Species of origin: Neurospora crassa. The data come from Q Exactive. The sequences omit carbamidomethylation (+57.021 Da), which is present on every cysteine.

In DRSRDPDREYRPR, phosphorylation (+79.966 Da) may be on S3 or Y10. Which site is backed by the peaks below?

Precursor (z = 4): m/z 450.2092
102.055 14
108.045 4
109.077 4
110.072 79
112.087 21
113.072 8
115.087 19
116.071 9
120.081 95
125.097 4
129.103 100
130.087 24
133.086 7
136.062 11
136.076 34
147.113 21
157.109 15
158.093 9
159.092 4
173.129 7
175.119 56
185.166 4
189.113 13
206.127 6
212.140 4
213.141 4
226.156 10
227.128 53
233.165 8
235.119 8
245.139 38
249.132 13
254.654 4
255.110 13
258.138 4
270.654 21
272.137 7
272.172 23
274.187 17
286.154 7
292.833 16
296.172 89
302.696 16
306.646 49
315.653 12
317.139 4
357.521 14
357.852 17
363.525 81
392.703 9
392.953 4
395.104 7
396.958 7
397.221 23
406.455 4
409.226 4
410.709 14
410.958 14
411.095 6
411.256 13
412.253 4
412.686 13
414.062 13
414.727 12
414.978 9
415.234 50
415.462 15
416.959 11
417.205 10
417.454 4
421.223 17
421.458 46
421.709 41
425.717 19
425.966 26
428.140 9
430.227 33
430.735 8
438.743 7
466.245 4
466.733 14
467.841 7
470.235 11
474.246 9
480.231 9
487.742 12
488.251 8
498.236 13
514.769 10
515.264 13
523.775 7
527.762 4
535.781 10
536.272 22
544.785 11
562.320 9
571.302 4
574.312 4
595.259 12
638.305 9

The location is S3: DRS[Phospho]RDPDREYRPR. Evidence: y6(3+) at 292.833, y4(2+) at 296.172 and y8(3+) at 363.525. Fits S3. Does not fit Y10.

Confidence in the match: confident
Matched peaks:
ion	m/z
E immonium	102.055
R-NH3 immonium	112.087
Y immonium	136.076
y1-H2O	157.109
y1-NH3	158.093
y1	175.119
y3-NH3(2+)	206.127
b4-H3PO4(2+)	249.132
b2-NH3	255.110
b2	272.137
y2	272.172
y6(3+)	292.833
y4(2+)	296.172
b5-H3PO4(2+)	306.646
y8(3+)	363.525
b7-H3PO4(2+)	412.686
y12(4+)	421.458
y12(4+) 13C	421.709
precursor-H3PO4(4+)	425.717
precursor-H3PO4(4+) 13C	425.966
y6-NH3(2+)	430.227
y6-NH3(2+) 13C	430.735
y6(2+)	438.743
y7-NH3(2+)	487.742
y7-NH3(2+) 13C	488.251
int PDRE	498.236
y8-H2O(2+)	535.781
y8-NH3(2+)	536.272
y8(2+)	544.785
y4-NH3	574.312